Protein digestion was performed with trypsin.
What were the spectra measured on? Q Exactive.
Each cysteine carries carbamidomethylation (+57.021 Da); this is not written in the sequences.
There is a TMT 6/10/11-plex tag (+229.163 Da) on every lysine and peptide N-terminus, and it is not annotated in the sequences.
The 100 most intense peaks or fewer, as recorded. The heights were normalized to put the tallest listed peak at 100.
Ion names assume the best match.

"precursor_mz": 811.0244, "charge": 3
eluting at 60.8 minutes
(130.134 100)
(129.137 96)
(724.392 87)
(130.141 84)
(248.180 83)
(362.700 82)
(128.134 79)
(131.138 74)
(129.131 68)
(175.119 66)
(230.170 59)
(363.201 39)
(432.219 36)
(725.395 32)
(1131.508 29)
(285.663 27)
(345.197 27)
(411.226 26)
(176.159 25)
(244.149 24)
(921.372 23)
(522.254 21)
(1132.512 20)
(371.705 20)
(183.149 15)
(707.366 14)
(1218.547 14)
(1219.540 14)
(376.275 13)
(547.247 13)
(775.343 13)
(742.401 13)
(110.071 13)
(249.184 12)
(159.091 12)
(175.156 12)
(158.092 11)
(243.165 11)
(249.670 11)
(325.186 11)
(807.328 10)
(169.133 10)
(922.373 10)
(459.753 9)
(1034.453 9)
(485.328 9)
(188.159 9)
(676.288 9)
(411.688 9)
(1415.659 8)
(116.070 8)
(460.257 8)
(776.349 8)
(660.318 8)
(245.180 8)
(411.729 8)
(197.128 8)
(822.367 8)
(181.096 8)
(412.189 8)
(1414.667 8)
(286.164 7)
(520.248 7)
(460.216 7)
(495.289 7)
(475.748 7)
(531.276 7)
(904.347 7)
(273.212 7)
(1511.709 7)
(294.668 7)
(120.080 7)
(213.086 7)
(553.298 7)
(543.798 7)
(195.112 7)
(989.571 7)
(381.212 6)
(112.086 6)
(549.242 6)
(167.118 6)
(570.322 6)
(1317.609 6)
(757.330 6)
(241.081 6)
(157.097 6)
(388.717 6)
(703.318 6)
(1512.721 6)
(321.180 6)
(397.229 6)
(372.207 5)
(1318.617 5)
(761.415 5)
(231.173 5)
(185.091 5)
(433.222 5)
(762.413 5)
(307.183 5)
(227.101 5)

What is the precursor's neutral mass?
A neutral mass of 2430.051 Da follows from (m/z − 1.00728) × 3.

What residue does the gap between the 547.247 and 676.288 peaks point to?
Observed difference: 129.041. Matching residue: glutamate (E). Residue mass: 129.043.

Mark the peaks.
imm. R-NH3 (112.086); reporter ion (128.134); reporter ion (129.131); reporter ion (129.137); reporter ion (130.134); reporter ion (130.141); reporter ion (131.138); y(1)-NH3+ (158.092); y(1)+ (175.119); whole tag (230.170); whole tag iso1 (231.173); b(3)-H3PO4++ (285.663); b(3)-H3PO4++ iso1 (286.164); b(4)-H3PO4++ (321.180); internal PIN (325.186); internal PPVS (381.212); b(5)-H3PO4++ (411.688); b(5)-H3PO4++ iso1 (412.189); y(3)+ (432.219); y(3)+ iso1 (433.222); b(6)-H3PO4++ (460.216); y(4)+ (547.247); b(3)-H3PO4+ (570.322); y(5)+ (676.288); y(6)+ (807.328); b(5)-H3PO4+ (822.367); y(7)-NH3+ (904.347); y(7)+ (921.372); y(7)+ iso1 (922.373); y(8)+ (1034.453); y(9)+ (1131.508); y(9)+ iso1 (1132.512); y(10)+ (1218.547); y(10)+ iso1 (1219.540); y(11)+ (1317.609); y(11)+ iso1 (1318.617); y(12)+ (1414.667); y(12)+ iso1 (1415.659); y(13)+ (1511.709); y(13)+ iso1 (1512.721)

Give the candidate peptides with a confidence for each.
S(+79.97)RDAT(+79.97)PPVSPINMEDQER, probability 0.99

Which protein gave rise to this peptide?
Transcription factor JunB (JUNB, P17275), residues 251 to 268.